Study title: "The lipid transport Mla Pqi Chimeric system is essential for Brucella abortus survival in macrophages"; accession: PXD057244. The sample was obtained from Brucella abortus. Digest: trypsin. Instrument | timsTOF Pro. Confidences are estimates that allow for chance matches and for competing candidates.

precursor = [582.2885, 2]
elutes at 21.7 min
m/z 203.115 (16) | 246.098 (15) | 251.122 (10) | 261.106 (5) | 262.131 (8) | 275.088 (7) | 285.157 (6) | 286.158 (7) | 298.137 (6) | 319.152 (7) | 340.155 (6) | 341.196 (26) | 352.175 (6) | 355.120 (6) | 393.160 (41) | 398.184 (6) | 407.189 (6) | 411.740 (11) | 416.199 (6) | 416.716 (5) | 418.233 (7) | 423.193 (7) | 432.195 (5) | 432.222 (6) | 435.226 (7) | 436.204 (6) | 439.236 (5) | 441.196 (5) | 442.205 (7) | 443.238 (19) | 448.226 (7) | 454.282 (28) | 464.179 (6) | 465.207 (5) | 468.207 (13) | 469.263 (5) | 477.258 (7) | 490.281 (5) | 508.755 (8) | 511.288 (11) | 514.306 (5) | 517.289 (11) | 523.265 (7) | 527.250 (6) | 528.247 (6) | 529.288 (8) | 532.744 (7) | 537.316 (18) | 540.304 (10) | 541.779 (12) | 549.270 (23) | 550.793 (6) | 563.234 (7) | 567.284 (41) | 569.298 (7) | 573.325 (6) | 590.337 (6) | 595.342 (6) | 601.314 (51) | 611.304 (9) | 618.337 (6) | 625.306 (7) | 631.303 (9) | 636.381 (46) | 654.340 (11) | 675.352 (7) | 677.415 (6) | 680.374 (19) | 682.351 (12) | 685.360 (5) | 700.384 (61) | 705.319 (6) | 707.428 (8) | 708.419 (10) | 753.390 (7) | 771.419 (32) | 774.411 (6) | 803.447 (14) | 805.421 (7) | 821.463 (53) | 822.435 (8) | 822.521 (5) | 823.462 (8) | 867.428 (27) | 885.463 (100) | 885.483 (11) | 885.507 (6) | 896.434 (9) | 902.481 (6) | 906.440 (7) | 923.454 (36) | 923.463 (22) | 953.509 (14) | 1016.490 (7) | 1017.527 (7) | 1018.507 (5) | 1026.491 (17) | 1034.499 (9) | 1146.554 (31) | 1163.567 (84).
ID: FMNAVM[Oxidation]LHGK, 99%
Modifications: oxidation on M6
Formula: C51H82N14O13S2
Monoisotopic mass: 1162.5627 Da
Bond coverage: 7 of 9
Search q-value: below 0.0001
Taxon: Brucella abortus
Observed mass: 1162.562 Da
Order not shown by the fragments: H8-K10
Ion assignments: y8 (885.463), precursor (1163.567), y6 (700.384), y8-CH4SO (821.463), y5 (601.314), y6-CH4SO (636.381), b3 (393.160), y7 (771.419), y4 (454.282), y3 (341.196), y8²⁺ (443.238), y5-CH4SO (537.316), a2 (251.122), y9²⁺ (508.755), int(NAV) (285.157), int(MNAV) (416.199), int(M[Oxidation]LH) (398.184), int(NAVM[Oxidation]) (432.195), b2-H2O (261.106)